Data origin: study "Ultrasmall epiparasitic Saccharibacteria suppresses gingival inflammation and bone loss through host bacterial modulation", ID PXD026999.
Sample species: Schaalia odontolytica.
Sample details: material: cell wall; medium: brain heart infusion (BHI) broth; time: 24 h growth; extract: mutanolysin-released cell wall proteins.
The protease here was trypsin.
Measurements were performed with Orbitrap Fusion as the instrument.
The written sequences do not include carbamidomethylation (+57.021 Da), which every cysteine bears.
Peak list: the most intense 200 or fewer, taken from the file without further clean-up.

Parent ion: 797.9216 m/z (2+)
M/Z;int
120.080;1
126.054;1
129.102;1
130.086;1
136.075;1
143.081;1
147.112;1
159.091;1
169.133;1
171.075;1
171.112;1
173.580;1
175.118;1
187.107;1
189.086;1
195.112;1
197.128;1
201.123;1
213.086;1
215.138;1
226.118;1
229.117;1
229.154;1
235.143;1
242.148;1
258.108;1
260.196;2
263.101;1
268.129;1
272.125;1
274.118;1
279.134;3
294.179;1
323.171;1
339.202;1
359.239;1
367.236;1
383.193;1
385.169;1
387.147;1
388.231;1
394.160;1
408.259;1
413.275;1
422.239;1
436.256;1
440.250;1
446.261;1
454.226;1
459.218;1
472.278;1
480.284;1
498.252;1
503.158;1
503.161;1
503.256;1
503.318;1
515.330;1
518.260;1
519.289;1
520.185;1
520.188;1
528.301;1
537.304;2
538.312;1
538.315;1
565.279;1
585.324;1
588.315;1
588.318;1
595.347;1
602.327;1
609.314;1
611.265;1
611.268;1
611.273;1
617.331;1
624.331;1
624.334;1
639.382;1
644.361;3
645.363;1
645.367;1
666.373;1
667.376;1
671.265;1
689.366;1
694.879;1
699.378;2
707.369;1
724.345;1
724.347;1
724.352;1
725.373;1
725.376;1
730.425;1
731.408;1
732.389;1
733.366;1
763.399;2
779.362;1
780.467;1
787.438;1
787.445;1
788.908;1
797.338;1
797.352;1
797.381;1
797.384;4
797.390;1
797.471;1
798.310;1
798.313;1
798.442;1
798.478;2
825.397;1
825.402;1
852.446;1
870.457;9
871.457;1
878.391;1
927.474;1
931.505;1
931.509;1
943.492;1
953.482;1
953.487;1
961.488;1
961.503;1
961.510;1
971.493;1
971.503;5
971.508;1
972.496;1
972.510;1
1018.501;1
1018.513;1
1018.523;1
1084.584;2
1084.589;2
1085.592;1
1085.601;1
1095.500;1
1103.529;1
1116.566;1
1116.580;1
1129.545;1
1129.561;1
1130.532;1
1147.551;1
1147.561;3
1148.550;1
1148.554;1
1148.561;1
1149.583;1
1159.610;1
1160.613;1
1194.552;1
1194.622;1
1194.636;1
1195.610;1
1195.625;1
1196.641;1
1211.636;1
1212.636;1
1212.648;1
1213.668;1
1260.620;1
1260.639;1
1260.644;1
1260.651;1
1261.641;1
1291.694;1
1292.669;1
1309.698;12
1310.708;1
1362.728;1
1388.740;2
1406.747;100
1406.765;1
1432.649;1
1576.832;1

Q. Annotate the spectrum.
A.
- 147.11: y1
- 260.20: y2
- 446.26: y4
- 644.36: y6
- 870.46: y8
- 971.50: y9
- 1084.59: y10
- 1212.65: y11
- 1309.70: y12
- 1406.75: y13
- 189.09: b2
- 383.19: b4
- 624.33: b6
- 725.38: b7
- 1149.58: b11
- 129.10: y1-H2O
- 130.09: y1-NH3
- 852.45: y8-H2O
- 953.49: y9-H2O
- 1194.64: y11-H2O
- 1195.61: y11-NH3
- 1291.69: y12-H2O
- 1292.67: y12-NH3
- 1388.74: y13-H2O
- 694.88: y13-H2O++
- 171.08: b2-H2O
- 268.13: b3-H2O
- 707.37: b7-H2O
- 788.91: precursor-H2O++
- 195.11: int. PP
- 197.13: int. LT-H2O
- 215.14: int. LT
- 226.12: int. PQ
- 242.15: int. QL
- 323.17: int. PPQ
- 339.20: int. PQL
- 385.17: int. EPTG
- 436.26: int. PPQL
- 440.25: int. PQLT
- 498.25: int. PTGEI
- 537.30: int. PPQLT
- 611.27: int. PEPTGE
- 538.31: int. PPQLT isotope
- 645.36: y6 isotope
- 645.37: y6 isotope
- 871.46: y8 isotope
- 972.51: y9 isotope
- 1085.59: y10 isotope
- 1085.60: y10 isotope
- 1310.71: y12 isotope

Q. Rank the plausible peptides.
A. {"STPPQLTPEPTGEIK": "very high, 99%"}